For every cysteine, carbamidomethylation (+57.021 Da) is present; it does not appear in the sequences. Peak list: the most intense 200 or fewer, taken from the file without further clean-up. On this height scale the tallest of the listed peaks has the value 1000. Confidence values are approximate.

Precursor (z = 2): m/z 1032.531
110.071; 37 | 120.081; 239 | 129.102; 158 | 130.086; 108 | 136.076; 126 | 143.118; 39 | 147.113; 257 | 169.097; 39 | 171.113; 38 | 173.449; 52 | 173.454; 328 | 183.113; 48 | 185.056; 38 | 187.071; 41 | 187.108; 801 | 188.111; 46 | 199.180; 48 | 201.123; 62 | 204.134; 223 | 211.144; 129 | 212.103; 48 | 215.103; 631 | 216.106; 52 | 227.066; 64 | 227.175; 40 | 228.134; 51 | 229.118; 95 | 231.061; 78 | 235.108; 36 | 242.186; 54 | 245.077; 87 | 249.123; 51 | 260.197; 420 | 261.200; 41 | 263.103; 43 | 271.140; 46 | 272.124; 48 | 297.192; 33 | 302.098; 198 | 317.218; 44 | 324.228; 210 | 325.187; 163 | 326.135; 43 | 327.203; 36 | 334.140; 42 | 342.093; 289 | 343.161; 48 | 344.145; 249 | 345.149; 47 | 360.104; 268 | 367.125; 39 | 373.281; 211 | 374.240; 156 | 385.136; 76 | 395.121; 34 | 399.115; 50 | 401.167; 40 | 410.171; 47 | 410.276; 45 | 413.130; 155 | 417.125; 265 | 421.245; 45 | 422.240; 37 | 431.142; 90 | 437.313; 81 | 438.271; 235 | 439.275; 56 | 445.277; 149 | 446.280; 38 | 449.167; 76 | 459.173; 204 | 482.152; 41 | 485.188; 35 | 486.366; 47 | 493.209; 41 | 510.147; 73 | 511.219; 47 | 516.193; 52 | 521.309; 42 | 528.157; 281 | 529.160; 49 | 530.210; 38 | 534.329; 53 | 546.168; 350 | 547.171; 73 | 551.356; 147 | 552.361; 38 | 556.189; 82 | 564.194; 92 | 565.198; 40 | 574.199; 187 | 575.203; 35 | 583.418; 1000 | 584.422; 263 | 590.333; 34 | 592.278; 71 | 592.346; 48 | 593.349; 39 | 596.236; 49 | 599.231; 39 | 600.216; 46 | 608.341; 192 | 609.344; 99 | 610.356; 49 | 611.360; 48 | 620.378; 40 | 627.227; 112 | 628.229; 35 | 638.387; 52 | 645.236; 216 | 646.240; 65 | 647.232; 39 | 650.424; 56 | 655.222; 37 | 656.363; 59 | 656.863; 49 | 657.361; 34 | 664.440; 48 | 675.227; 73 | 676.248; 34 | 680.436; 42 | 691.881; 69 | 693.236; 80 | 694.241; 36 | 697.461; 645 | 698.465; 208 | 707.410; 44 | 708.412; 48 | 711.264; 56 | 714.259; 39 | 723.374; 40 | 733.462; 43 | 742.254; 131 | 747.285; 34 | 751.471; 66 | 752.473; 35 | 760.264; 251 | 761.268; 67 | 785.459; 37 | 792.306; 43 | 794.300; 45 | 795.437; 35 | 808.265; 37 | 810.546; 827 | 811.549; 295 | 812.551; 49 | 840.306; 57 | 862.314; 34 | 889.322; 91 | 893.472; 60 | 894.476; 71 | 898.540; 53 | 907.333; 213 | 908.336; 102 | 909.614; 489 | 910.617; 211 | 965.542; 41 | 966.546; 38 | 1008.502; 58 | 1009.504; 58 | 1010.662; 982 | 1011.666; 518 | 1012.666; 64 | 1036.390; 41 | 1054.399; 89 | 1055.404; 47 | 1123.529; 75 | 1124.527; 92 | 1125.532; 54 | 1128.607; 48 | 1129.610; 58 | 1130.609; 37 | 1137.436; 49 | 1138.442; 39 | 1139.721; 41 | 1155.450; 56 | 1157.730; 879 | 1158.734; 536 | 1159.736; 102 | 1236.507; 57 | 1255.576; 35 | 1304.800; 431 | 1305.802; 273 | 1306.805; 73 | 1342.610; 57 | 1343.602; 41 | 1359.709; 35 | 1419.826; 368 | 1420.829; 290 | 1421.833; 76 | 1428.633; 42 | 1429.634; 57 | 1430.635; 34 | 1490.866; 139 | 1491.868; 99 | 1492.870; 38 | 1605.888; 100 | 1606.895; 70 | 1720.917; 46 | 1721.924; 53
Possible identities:
* DVEDDADFFTVLNPLIIK (99%)
Modified residues: none
Theoretical neutral mass: 2063.0463 Da
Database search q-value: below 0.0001
Protein match: HPt domain-containing protein (SMUL_0558, A0AA86ALR5)
Protein positions: 111-128
Taxon: Sulfurospirillum multivorans
Peaks accounted for: 147.113 y(1), 260.197 y(2), 373.281 y(3), 486.366 y(4), 583.418 y(5), 697.461 y(6), 810.546 y(7), 909.614 y(8), 1010.662 y(9), 1157.730 y(10), 1304.800 y(11), 1419.826 y(12), 1490.866 y(13), 1605.888 y(14), 1720.917 y(15), 215.103 b(2), 344.145 b(3), 459.173 b(4), 574.199 b(5), 645.236 b(6), 760.264 b(7), 907.333 b(8), 1054.399 b(9), 1155.450 b(10), 129.102 y(1)-H2O, 130.086 y(1)-NH3, 242.186 y(2)-H2O, 680.436 y(6)-NH3, 1139.721 y(10)-H2O, 326.135 b(3)-H2O, 556.189 b(5)-H2O, 627.227 b(6)-H2O, 742.254 b(7)-H2O, 889.322 b(8)-H2O, 1036.390 b(9)-H2O, 1137.436 b(10)-H2O, 1236.507 b(11)-H2O, 187.108 a(2), 183.113 internal TV-H2O, 187.071 internal DA, 199.180 internal LI-CO, 201.123 internal TV, 211.144 internal PL, 212.103 internal NP, 227.066 internal ED-H2O, 227.175 internal LI, 228.134 internal LN, 229.118 internal VE, 231.061 internal DD, 235.108 internal DF-CO, 245.077 internal ED, 249.123 internal FT, 263.103 internal DF, 302.098 internal DDA, 324.228 internal PLI, 325.187 internal LNP, 327.203 internal VLN, 334.140 internal ADF, 342.093 internal EDD-H2O, 360.104 internal EDD, 410.171 internal DFF, 417.125 internal DDAD, 431.142 internal EDDA, 437.313 internal PLII, 438.271 internal LNPL, 449.167 internal DADF, 511.219 internal DFFT, 120.081 immonium F, 188.111 a(2) isotope, 216.106 b(2) isotope, 261.200 y(2) isotope, 345.149 b(3) isotope, 439.275 internal LNPL isotope, 575.203 b(5) isotope, 584.422 y(5) isotope, 628.229 b(6)-H2O isotope, 646.240 b(6) isotope, 698.465 y(6) isotope, 761.268 b(7) isotope, 811.549 y(7) isotope, 812.551 y(7) 2nd isotope, 908.336 b(8) isotope, 910.617 y(8) isotope, 1011.666 y(9) isotope, 1012.666 y(9) 2nd isotope, 1055.404 b(9) isotope, 1138.442 b(10)-H2O isotope, 1158.734 y(10) isotope, 1159.736 y(10) 2nd isotope, 1305.802 y(11) isotope, 1306.805 y(11) 2nd isotope, 1420.829 y(12) isotope, 1421.833 y(12) 2nd isotope, 1491.868 y(13) isotope, 1492.870 y(13) 2nd isotope, 1606.895 y(14) isotope, 1721.924 y(15) isotope

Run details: The study covers Sulfurospirillum multivorans and Sulfurospirillum cavolei NBRC 109482. Sample conditions: material: cells; extract: crude extract, short SDS gel cleanup. Proteins were subjected to digestion with trypsin. Acquisition details: instrument Orbitrap Fusion, fragmentation HCD.